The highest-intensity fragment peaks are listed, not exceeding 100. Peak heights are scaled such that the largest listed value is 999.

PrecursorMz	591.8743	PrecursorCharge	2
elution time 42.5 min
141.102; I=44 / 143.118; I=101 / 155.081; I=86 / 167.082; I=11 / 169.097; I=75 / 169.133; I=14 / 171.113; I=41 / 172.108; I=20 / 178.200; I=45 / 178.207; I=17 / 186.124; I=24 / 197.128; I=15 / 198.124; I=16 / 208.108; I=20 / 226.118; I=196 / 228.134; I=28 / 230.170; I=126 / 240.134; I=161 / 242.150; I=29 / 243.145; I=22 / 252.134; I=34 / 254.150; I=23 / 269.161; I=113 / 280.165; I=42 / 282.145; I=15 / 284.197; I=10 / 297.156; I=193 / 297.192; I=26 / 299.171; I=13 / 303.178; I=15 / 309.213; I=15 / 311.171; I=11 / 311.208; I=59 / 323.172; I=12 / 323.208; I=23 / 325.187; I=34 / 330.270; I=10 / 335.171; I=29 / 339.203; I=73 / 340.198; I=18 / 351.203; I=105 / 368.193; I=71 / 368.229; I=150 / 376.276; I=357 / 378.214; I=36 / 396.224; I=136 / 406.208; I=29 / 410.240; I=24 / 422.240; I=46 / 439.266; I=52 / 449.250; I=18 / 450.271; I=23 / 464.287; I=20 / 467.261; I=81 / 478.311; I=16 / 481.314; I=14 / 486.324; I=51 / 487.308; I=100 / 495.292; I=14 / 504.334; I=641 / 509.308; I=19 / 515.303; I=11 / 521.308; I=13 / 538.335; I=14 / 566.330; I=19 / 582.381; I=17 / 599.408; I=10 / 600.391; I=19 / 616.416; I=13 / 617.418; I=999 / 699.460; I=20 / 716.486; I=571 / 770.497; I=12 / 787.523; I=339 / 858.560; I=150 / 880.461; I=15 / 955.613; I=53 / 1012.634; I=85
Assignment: AVGPAAVIQK(tmt)
Probability correct: 99%
Chemical formula: C51[13C]4H96N13[15N]O14
Monoisotopic mass: 1181.7335 Da
Mass error: +0.5 ppm
Measured neutral mass: 1181.734 Da
Order not shown by the fragments: A1-V2
Fragment matches: 141.102 = int. PA-28; 143.118 = a2; 155.081 = int. GP; 169.097 = int. PA; 171.113 = b2; 226.118 = int. GPA; 228.134 = b3; 230.170 = tag ion; 240.134 = int. PAA; 242.150 = int. IQ; 254.150 = int. VGP; 284.197 = int. AVI; 297.156 = int. GPAA; 297.192 = a4; 325.187 = b4; 339.203 = int. PAAV; 368.229 = a5; 376.276 = y1; 378.214 = b5-18; 396.224 = b5; 439.266 = a6; 449.250 = b6-18; 467.261 = b6; 478.311 = y7^2+; 486.324 = y2-18; 487.308 = y2-17; 504.334 = y2; 538.335 = a7; 566.330 = b7; 599.408 = y3-18; 600.391 = y3-17; 617.418 = y3; 699.460 = y4-17; 716.486 = y4; 770.497 = y5-17; 787.523 = y5; 858.560 = y6; 955.613 = y7; 1012.634 = y8

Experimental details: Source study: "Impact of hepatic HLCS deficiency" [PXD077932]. The origin of the sample is Mus musculus. Recorded for this sample: run type: fraction series; material: liver; genotype: Hlcs floxed; time: 24 h fasted; tmt mix: eGFP-injected control and iCre-injected Hlcs liver knockout; fraction: 13. Enzyme: trypsin. Instrument used: Orbitrap Fusion Lumos. Fragmentation used: HCD.